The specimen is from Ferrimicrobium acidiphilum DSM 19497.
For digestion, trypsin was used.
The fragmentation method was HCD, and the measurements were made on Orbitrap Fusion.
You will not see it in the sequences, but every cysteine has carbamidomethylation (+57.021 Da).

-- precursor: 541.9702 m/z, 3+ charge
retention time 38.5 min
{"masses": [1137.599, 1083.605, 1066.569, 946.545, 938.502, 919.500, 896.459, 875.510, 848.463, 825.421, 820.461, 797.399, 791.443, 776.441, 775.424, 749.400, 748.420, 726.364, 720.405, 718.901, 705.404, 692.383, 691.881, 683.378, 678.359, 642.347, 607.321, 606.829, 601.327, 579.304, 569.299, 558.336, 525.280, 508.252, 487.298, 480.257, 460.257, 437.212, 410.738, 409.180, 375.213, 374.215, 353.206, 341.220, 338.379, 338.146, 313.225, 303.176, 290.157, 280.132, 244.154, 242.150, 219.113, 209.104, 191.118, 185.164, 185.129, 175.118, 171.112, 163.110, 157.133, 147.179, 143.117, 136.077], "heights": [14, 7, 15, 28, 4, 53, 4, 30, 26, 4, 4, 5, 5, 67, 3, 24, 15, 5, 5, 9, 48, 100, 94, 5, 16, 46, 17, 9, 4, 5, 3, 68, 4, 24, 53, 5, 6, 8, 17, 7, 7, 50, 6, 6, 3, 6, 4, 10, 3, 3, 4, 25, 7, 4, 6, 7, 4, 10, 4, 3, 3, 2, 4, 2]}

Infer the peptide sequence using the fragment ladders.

With m/z 541.9702 and charge 3+, the precursor has a neutral mass of 1622.889 Da.

y series | from C-terminus | start H2O + H+ (19.018):
y1 175.118: +156.100 = R
y2 303.176: +128.058 = Q
y3 374.215: +71.039 = A
y4 487.298: +113.083 = L/I
y5 558.336: +71.038 = A
y6 705.404: +147.068 = F
y7 776.441: +71.037 = A
y8 875.510: +99.069 = V
y9 946.545: +71.035 = A
y10 1083.605: +137.060 = H
Delta mass, final y ion to intact peptide (MH+): 540.29 = residues not identified by this step

The b series goes from the N-terminus, and its starting value is a proton (1.007):
b ion 242.150: +241.143 = a gap, perhaps L/I + Q
b ion 341.220: +99.070 = V
b ion 678.359: +337.139 = residues not identified by this step
b ion 749.400: +71.041 = A
b ion 848.463: +99.063 = V
b ion 919.500: +71.037 = A
b ion 1066.569: +147.069 = F
b ion 1137.599: +71.030 = A

Across the two ladders, b 341.220 to the complement of y 1083.605: 200.08 = a gap, perhaps A + E

That gives [241.143]V[200.08]HAVAFALAQR; these steps do not settle the rest. L stands for leucine or isoleucine, which have the same mass.

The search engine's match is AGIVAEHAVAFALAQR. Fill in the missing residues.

- AGI: calculated 241.143, observed 241.143
- AE: calculated 200.080, observed 200.08
Whole peptide: calculated 1622.889 Da, measured 1622.889.

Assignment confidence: 99%
Labelled peaks: 143.117 [int GI-CO]; 157.133 [int AL-CO]; 171.112 [int GI]; 175.118 [y1]; 185.129 [int AL]; 191.118 [int AF-CO]; 209.104 [int HA]; 219.113 [int AF]; 242.150 [b3]; 244.154 [y4^2+]; 303.176 [y2]; 313.225 [a4]; 338.146 [int AEH]; 341.220 [b4]; 353.206 [y6^2+]; 374.215 [y3]; 409.180 [int AEHA]; 437.212 [int VAEH]; 460.257 [b10^2+]; 487.298 [y4]; 558.336 [y5]; 606.829 [y11^2+]; 642.347 [y12^2+]; 678.359 [b7]; 691.881 [y13^2+]; 692.383 [y13^2+ isotope]; 705.404 [y6]; 748.420 [y14^2+]; 749.400 [b8]; 776.441 [y7]; 848.463 [b9]; 875.510 [y8]; 919.500 [b10]; 946.545 [y9]; 1066.569 [b11]; 1083.605 [y10]; 1137.599 [b12]